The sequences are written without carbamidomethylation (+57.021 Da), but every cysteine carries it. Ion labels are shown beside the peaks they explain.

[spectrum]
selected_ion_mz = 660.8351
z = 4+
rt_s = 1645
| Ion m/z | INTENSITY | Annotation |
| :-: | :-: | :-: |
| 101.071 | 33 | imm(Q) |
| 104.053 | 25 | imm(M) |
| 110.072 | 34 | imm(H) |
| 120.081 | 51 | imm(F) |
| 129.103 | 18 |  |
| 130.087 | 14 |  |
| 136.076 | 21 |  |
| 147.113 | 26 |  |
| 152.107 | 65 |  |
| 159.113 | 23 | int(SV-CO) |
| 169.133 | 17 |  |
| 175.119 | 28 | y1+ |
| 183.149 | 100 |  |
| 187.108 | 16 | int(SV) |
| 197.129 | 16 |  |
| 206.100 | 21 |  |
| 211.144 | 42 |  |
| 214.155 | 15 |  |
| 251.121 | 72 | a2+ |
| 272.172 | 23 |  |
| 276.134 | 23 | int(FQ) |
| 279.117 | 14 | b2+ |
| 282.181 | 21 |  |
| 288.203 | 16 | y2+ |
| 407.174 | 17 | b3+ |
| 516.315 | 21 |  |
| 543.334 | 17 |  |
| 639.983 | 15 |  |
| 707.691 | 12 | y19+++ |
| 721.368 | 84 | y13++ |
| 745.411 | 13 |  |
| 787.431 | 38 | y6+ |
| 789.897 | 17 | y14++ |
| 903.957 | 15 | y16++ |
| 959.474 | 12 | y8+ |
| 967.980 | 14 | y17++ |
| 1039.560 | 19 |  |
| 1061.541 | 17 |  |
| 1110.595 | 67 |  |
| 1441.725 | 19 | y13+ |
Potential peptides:
- MFQLSVQDIHPGEKAGDK[Acetyl]EEAIR (35%)

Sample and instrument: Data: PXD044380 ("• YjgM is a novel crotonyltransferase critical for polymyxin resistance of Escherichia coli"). Sample from Escherichia coli. Recorded for this sample: material: whole-cell protein; genotype: wild type; extract: crotonyl-lysine peptide enrichment. Proteins were cut into peptides with trypsin. Measured on Q Exactive (HCD).